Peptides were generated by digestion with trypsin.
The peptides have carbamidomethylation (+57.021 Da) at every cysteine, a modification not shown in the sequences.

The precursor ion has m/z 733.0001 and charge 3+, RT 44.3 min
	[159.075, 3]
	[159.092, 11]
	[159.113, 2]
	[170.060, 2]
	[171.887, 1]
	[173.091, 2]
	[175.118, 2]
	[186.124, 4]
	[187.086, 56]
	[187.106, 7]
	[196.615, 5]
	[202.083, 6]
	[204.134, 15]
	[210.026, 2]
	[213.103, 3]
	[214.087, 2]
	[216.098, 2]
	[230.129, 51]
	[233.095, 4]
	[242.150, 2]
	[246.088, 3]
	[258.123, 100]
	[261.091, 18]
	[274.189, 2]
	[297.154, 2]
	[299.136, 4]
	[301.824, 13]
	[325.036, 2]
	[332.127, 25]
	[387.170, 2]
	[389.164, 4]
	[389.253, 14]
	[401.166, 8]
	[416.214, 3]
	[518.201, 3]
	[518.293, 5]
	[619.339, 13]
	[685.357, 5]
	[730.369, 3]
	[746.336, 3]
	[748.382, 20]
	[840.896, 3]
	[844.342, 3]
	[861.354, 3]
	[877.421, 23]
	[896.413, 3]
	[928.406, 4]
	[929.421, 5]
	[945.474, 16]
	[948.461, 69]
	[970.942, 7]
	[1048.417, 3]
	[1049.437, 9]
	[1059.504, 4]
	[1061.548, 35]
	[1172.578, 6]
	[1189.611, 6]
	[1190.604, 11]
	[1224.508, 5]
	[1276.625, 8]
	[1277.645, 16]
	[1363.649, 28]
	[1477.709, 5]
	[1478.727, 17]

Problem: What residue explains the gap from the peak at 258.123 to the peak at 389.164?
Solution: The interval measures 131.041 and matches methionine (M), residue mass 131.040.

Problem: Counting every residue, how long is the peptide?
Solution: The peptide has 20 residues.

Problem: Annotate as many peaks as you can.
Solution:
* 159.092 = imm W
* 186.124 = y2-H2O
* 187.106 = y2-NH3
* 202.083 = int NS
* 204.134 = y2
* 216.098 = int SQ
* 230.129 = a2
* 233.095 = int ME-CO
* 242.150 = int QI
* 246.088 = int MN
* 258.123 = b2
* 261.091 = int ME
* 332.127 = int MEA
* 389.164 = b3
* 389.253 = y4
* 416.214 = int SSQI
* 518.201 = b4
* 518.293 = y5
* 619.339 = y6
* 730.369 = y7-H2O
* 748.382 = y7
* 877.421 = y8
* 896.413 = y17-NH3++
* 948.461 = y9
* 1061.548 = y10
* 1172.578 = y11-NH3
* 1189.611 = y11
* 1276.625 = y12
* 1477.709 = y14

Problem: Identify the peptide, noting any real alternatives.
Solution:
- AWMEAMNSSQIAEETEGKGK: 99%

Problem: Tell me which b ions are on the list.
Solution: b2, b3 and b4.

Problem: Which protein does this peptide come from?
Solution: Peptidase M20 dimerisation domain-containing protein (SMACR_05132, A0A8S8ZRJ3), residues 126 to 145.

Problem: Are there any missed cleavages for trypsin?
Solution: Yes: after K18 (1 in all).

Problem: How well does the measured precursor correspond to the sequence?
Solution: With a calculated m/z of 733.0015, the error comes to -1.9 ppm.